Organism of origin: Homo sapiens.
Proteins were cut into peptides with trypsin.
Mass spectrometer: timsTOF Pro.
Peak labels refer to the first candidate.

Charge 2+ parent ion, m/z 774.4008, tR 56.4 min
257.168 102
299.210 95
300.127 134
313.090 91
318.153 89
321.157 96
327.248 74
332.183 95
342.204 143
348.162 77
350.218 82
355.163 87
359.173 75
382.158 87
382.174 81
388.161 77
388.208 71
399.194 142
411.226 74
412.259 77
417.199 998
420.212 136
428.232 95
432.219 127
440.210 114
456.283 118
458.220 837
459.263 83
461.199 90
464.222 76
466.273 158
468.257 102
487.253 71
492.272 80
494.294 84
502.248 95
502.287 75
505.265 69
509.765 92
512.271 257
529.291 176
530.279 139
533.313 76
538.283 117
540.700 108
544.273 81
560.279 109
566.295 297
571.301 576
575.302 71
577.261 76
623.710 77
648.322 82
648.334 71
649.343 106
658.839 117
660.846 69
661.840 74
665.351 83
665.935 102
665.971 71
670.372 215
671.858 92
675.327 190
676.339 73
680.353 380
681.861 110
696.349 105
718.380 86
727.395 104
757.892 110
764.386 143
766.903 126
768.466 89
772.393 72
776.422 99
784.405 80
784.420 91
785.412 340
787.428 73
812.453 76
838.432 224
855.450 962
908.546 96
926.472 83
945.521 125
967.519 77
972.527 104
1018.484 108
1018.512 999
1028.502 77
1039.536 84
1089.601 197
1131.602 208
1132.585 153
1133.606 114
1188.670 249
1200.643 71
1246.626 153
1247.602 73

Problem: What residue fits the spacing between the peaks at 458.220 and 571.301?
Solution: A residue mass of 113.084, that of leucine or isoleucine (L/I), matches the observed gap of 113.081.

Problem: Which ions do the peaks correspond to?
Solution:
m/z 1018.512: y8
m/z 417.199: b4
m/z 855.450: y7
m/z 458.220: y3
m/z 571.301: y4
m/z 680.353: y11++
m/z 566.295: y9++
m/z 512.271: b5-H2O
m/z 838.432: y7-NH3
m/z 670.372: y5
m/z 1131.602: y9
m/z 675.327: b6-H2O
m/z 1246.626: y10
m/z 342.204: LDL internal
m/z 764.386: b7
m/z 399.194: b4-H2O
m/z 530.279: b5
m/z 440.210: y3-H2O
m/z 321.157: y2
m/z 428.232: y7++
m/z 509.765: y8++
m/z 671.858: y11-NH3++
m/z 784.420: y6
m/z 350.218: VIH internal
m/z 502.287: a5
m/z 505.265: LDLY internal

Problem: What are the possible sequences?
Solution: TSLDLYANVIHC[Propionamide]K [almost certain]

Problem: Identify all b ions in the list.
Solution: b4, b5 and b7.

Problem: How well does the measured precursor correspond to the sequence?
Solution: Computed m/z 774.3980, giving +3.7 ppm error.

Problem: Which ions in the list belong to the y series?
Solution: y2, y3, y4, y5, y6, y7, y8, y9, y10 and y11.